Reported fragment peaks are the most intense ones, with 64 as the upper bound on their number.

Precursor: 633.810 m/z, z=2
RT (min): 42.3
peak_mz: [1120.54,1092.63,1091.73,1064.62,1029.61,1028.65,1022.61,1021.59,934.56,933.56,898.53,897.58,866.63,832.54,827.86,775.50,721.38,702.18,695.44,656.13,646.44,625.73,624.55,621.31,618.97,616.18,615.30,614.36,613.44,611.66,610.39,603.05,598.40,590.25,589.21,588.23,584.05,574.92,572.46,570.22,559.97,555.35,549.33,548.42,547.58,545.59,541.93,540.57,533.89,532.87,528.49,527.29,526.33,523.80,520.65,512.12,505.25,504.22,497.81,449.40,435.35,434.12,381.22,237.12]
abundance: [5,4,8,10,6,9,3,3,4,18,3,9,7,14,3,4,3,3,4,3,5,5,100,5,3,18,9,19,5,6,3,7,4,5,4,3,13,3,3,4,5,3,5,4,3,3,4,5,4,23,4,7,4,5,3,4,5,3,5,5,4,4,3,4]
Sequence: AMMTGETDGLIK
Certainty: high, 99%
Modifications: none
Elemental formula: C52H91N13O19S2
Theoretical neutral mass: 1265.5996 Da
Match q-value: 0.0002
From protein: Pyruvate dehydrogenase (BAE27_12445, A0A1E7YKI3)
Protein's organism: Acidithiobacillus caldus
Residues whose order the peaks leave open: A1-M2, D8-I11
Peak identities: 435.35 b4 | 527.29 y5-H2O | 532.87 y10++ | 545.59 y5 | 621.31 b6 | 624.55 prec-H2O++ | 646.44 y6 | 775.50 y7 | 832.54 y8 | 933.56 y9 | 934.56 y9 M+1 | 1064.62 y10 | 1120.54 b11

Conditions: Taxonomy: Acidithiobacillus caldus. Reference proteome of the acidophilic sulfur-oxidising bacterium Acidithiobacillus caldus grown axenically in continuous culture, part of a biomining project studying planktonic and biofilm cells of single and mixed acidophile cultures on chalcopyrite. The sample: strain: DSM 8584; genome: GCF_000175575.2; setting: axenic continuous culture, 38 °C; medium: Mackintosh basal salt medium with 5 mM potassium tetrathionate, pH 2.0. enzyme=trypsin. The instrument was LTQ Orbitrap Elite, and the fragmentation method was CID. Fragment masses are of low resolution, good to about 0.5 m/z.